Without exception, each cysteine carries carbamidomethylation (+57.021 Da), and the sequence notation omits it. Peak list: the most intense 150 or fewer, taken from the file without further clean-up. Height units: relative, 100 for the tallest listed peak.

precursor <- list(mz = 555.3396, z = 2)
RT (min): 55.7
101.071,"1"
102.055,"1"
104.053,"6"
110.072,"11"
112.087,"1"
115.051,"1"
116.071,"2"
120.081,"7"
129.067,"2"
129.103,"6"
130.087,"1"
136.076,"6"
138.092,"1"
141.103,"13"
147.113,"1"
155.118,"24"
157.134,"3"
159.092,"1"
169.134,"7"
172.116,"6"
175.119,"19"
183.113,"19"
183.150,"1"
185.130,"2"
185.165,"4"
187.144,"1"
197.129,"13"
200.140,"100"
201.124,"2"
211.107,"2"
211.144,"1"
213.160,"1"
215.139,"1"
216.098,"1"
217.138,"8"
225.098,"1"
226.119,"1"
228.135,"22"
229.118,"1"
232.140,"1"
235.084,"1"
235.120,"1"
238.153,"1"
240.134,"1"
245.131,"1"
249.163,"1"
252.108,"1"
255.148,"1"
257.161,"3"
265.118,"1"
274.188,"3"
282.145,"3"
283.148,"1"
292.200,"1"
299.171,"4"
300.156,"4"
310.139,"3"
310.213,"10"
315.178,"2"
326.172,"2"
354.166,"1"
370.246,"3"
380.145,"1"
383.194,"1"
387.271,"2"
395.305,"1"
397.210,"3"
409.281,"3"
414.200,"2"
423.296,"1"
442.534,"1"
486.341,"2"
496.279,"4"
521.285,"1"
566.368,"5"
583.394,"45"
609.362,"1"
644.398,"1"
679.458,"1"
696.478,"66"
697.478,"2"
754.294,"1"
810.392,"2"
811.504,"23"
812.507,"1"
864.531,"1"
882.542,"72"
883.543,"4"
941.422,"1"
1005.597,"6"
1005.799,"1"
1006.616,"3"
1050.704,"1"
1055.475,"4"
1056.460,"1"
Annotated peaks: 175.119 [y1]; 274.188 [y2]; 387.271 [y3]; 486.341 [y4]; 583.394 [y5]; 292.200 [y5(2+)]; 696.478 [y6]; 811.504 [y7]; 882.542 [y8]; 228.135 [b2]; 299.171 [b3]; 414.200 [b4]; 257.161 [y2-17]; 370.246 [y3-17]; 566.368 [y5-17]; 679.458 [y6-17]; 864.531 [y8-18]; 211.107 [b2-17]; 282.145 [b3-17]; 200.140 [a2]; 157.134 [internal IA-28]; 169.134 [internal PV-28]; 183.150 [internal LP-28]; 185.130 [internal IA]; 185.165 [internal VI-28]; 197.129 [internal PV]; 201.124 [internal DL-28]; 211.144 [internal LP]; 213.160 [internal VI]; 229.118 [internal DL]; 300.156 [internal IAD]; 310.213 [internal LPV]; 326.172 [internal DLP]; 397.210 [internal ADLP]; 409.281 [internal PVIV]; 423.296 [internal LPVI]; 112.087 [imm(R-17)]; 283.148 [b3-17 M+1]; 697.478 [y6 M+1]; 812.507 [y7 M+1]; 883.543 [y8 M+1]
Suggested sequence: NIADLPVIVR
Estimated confidence: 99%
Mods: none; Monoisotopic mass: 1108.6604 Da; Share of listed intensity explained: 73%; Backbone bonds with an ion: 8 of 9; Source protein: Dihydroxyacetone kinase subunit DhaK (dhaK, A0A0B7H1D8); Position in protein: 29-38

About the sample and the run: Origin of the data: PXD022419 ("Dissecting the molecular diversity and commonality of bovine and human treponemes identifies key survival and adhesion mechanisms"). Sample conditions: material: cell pellet. Proteolytic enzyme: trypsin. Acquisition was done on Q Exactive.